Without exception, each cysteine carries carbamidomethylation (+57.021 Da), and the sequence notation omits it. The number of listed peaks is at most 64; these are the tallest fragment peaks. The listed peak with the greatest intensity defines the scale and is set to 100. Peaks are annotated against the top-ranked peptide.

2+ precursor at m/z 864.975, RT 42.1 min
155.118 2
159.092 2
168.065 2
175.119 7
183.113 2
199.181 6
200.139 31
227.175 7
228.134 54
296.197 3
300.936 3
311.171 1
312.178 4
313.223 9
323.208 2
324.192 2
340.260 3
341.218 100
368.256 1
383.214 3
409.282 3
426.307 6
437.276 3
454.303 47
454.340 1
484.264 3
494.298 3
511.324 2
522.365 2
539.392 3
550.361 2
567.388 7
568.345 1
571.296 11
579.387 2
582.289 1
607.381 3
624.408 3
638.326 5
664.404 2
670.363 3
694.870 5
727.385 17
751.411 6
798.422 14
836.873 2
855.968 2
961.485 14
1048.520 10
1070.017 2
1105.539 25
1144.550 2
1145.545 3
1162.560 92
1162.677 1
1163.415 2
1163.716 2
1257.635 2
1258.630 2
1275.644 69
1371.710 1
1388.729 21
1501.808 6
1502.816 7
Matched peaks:
mz,ion
175.119,y_1 +R
312.178,y_2 +H
383.214,y_3 +A
484.264,y_4 +T
571.296,y_5 +S
670.363,y_6 +V
727.385,y_7 +G
798.422,y_8 +A
961.485,y_9 +Y
1048.520,y_10 +S
1105.539,y_11 +G
1162.560,y_12 +G
1275.644,y_13 +L
638.326,y_13++
1388.729,y_14 +I
694.870,y_14++
1501.808,y_15 +L
751.411,y_15++
228.134,b_2 +NI
341.218,b_3 +L
454.303,b_4 +I
567.388,b_5 +L
624.408,b_6 +G
1144.550,y_12-H2O
1257.635,y_13-H2O
1371.710,y_14-NH3
323.208,b_3-H2O
324.192,b_3-NH3
437.276,b_4-NH3
550.361,b_5-NH3
607.381,b_6-NH3
664.404,b_7-NH3
200.139,a_2
313.223,a_3
426.307,a_4
539.392,a_5
855.968,prec-H2O++
199.181,internal-IL-CO
227.175,internal-IL
340.260,internal-ILI
1145.545,y_12-H2O M+1
1258.630,y_13-H2O M+1
1502.816,y_15 M+1
Peptide matches: {"NILILGGSYAGVSTAHR": "99%"}
PTMs: none | Intensity explained: 94% | Cleavages seen: 15 of 16

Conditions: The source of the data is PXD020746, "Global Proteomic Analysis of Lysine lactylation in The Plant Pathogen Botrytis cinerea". Recorded for this sample: organism: Botrytis cinerea; strain: B05.10; material: mycelium; genotype: wild type; medium: YEPD; extract: anti-lactyllysine enriched tryptic peptides. Digestion of the proteins employed trypsin. Instrument used: Q Exactive HF. Fragmentation used: HCD.